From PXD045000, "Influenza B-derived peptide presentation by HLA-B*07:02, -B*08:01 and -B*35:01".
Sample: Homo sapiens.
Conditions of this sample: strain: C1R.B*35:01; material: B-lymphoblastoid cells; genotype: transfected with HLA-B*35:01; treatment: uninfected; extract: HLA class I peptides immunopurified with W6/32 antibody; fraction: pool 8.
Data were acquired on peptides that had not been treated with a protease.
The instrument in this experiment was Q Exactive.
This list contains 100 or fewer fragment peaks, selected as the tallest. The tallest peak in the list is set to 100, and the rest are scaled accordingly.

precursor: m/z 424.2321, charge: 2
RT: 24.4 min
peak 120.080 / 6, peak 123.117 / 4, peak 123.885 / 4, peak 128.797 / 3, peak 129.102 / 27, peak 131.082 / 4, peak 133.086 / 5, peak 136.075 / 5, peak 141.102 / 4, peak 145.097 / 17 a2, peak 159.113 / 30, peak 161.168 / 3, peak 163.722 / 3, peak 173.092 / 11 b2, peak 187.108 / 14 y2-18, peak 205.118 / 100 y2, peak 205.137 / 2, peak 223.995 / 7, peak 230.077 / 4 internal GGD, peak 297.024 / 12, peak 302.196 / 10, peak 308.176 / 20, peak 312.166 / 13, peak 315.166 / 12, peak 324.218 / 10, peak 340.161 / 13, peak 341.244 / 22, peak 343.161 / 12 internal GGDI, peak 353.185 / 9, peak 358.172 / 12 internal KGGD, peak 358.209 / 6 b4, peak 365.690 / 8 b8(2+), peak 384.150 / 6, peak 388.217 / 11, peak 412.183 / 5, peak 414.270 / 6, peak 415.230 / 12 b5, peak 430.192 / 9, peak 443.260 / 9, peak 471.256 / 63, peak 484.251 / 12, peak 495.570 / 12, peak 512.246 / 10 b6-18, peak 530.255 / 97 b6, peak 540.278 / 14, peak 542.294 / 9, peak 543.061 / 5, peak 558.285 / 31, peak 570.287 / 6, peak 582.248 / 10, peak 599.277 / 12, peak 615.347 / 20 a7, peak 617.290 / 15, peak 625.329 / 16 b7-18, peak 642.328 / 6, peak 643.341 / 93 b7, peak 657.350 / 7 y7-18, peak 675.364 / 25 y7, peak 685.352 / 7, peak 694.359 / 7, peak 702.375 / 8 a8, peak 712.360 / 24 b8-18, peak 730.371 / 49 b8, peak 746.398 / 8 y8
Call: TAKGGDISV
Match probability: 99%
Could also be: -
PTMs: none
Precursor mass error: +5.8 ppm
Share of listed intensity explained: 53%
Source protein: Cytochrome c oxidase subunit 6B1 (COX6B1, P14854)
Protein positions: 45-53
Neutral mass: 846.450 Da
Order not fixed by the main ion series: K3-G4